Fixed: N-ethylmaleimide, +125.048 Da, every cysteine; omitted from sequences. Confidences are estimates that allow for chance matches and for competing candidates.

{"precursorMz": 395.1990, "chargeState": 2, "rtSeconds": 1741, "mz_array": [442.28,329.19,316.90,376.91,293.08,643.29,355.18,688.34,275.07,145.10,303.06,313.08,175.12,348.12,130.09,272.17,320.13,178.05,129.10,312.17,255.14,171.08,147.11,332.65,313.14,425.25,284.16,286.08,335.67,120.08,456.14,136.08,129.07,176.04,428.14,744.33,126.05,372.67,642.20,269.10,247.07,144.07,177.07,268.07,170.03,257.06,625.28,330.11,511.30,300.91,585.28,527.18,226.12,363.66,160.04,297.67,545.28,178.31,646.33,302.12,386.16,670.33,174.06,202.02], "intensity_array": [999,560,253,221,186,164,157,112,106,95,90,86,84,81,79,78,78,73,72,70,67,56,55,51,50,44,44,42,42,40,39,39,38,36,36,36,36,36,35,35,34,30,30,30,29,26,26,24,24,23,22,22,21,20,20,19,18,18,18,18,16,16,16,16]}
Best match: M[+15.9949]AELGRP, probability 0.45
Ions assigned: 255.14 (y2-NH3) | 272.17 (y2) | 312.17 (y3-NH3) | 320.13 (a3) | 329.19 (y3) | 330.11 (b3-H2O) | 348.12 (b3) | 425.25 (y4-NH3) | 442.28 (y4)

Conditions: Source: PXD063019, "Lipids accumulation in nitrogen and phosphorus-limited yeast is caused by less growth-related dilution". The study's record names Yarrowia lipolytica and Rhodotorula toruloides. Digested with trypsin. The peptide ions were fragmented by HCD.